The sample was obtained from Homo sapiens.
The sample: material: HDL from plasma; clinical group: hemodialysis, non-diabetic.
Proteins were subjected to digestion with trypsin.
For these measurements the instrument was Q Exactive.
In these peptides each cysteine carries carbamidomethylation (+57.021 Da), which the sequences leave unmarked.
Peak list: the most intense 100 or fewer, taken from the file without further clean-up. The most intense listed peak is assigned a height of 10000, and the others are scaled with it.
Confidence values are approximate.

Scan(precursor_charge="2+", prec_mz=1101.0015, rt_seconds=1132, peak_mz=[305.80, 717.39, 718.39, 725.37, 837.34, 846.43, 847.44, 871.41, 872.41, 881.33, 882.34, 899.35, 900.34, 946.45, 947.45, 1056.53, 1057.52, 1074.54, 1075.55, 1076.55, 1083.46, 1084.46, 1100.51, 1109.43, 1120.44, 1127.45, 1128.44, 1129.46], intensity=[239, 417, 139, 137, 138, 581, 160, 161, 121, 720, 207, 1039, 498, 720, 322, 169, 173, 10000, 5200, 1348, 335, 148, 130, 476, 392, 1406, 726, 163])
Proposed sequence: not identified